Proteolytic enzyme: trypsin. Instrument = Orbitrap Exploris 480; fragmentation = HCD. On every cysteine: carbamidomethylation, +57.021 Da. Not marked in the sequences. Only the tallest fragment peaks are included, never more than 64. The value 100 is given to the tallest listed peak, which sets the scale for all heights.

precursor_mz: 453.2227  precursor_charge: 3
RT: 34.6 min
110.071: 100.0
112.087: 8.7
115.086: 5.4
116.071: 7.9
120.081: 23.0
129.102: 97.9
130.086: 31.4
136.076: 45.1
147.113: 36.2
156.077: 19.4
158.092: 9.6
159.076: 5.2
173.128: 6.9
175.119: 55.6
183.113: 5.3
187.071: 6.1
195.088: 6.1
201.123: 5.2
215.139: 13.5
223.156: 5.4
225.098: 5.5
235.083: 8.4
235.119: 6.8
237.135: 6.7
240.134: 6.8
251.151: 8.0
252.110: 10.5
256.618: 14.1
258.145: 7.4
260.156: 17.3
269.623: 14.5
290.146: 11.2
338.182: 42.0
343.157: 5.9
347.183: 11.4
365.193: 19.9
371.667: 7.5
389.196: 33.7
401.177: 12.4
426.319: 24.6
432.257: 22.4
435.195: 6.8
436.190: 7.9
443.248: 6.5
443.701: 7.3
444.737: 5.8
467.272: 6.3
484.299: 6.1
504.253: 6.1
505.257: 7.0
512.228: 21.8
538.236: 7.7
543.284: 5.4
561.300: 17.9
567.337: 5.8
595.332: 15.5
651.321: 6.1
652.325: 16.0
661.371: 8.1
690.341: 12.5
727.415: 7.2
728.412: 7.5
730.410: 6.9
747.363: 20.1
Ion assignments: 175.12 y1 +R | 432.26 y4 +GTV | 561.30 y5 +E | 690.34 y6 +E | 747.36 y7 +G | 237.14 b2 +HV | 365.19 b3 +Q | 512.23 b4 +M[Oxidation] | 256.62 b4(2+) | 158.09 y1-NH3 | 543.28 y5-H2O | 347.18 b3-H2O | 240.13 internal GTV-H2O | 258.15 internal GTV | 110.07 imm(H) | 112.09 imm(R-NH3)
Peptide: HVQM[Oxidation]VGEEGTVR - very strong
PTMs: oxidation on M4; Calculated mass: 1356.6456 Da; Mass error: +0.5 ppm; Explained intensity: 34%; Bonds covered: 8 of 11; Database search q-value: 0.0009; Observed mass: 1356.646 Da; Order not fixed by the main ion series: H1-V2, G9-V11